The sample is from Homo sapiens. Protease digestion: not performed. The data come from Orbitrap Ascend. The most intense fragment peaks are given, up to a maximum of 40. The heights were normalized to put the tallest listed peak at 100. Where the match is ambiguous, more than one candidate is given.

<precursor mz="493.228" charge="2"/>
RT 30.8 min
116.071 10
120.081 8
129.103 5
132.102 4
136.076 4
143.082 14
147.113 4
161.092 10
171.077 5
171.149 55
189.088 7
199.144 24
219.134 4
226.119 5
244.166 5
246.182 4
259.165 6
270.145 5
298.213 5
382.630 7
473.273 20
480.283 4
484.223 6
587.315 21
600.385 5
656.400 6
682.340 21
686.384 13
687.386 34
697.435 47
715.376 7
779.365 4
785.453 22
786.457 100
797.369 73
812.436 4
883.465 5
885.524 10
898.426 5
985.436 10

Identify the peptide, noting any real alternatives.
STDSDSFVK
How sure: very high
Other candidates: n/a

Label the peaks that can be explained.
immonium F 120.081
y(1)-H2O 129.103
y(1) 147.113
a(2) 161.092
b(2)-H2O 171.077
b(2) 189.088
y(2) 246.182
y(4) 480.283
precursor-H2O++ 484.223
y(6) 682.340
y(7)-H2O 779.365
y(7) 797.369
y(8) 898.426
Likely also present: VVVVNPQTK, charge 2, m/z 492.30; its peaks: b(2) 199.144, b(3) 298.213, y(4) 473.273, y(5) 587.315, y(6) 686.384, y(7) 785.453